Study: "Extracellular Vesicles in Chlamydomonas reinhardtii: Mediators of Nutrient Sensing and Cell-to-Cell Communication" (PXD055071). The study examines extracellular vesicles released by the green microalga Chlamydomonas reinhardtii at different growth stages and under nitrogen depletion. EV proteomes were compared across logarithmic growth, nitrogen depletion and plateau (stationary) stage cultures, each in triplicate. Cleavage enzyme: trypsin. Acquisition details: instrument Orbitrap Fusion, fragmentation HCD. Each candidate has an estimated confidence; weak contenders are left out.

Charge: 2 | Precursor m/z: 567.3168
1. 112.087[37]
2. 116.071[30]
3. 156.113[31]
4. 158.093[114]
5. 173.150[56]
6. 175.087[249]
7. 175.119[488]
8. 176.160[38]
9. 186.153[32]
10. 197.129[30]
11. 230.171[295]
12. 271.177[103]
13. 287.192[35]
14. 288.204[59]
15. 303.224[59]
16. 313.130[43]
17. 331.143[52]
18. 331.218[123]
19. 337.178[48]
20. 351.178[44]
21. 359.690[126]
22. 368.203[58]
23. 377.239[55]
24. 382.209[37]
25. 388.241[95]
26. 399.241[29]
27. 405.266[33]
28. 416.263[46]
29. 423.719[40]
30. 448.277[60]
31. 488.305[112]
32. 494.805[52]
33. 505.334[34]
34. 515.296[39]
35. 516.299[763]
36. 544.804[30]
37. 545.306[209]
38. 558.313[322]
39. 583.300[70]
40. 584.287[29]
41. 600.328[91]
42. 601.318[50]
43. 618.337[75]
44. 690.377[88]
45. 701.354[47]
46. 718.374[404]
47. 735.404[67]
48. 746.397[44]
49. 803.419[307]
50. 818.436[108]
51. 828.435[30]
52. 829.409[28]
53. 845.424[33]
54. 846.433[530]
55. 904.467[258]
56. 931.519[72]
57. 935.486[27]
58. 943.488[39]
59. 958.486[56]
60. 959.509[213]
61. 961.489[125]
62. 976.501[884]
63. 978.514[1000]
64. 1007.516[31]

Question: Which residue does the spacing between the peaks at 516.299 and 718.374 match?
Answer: It works out to 202.075, which fits tryptophan (W) with oxidation (residue mass 202.074).

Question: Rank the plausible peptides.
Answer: [TMT6plex]-TGQW[Oxidation]QLR, 0.90

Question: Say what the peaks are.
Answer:
| m/z | ion |
|---|---|
| 112.087 | imm R-17 |
| 158.093 | y1-17 |
| 175.119 | y1 |
| 230.171 | whole tag |
| 271.177 | y2-17 |
| 288.204 | y2 |
| 303.224 | a1 |
| 331.143 | internal-QW[Oxidation] |
| 331.218 | b1 |
| 388.241 | b2 |
| 399.241 | y3-17 |
| 416.263 | y3 |
| 488.305 | a3 |
| 516.299 | b3 |
| 558.313 | parent-18^2 |
| 600.328 | y4-18 |
| 618.337 | y4 |
| 690.377 | a4 |
| 701.354 | b4-17 |
| 718.374 | b4 |
| 746.397 | y5 |
| 803.419 | y6 |
| 818.436 | a5 |
| 829.409 | b5-17 |
| 846.433 | b5 |
| 931.519 | a6 |
| 959.509 | b6 |

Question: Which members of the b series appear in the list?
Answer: b1, b2, b3, b4, b5 and b6.

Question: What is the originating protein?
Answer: Uncharacterized protein (CHLRE_18g750047v5, A0A2K3CNK7), residues 526 to 532; number of other genes with the same peptide: 3.

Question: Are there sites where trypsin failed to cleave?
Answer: It has none.

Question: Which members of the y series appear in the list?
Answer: y1, y2, y3, y4, y5 and y6.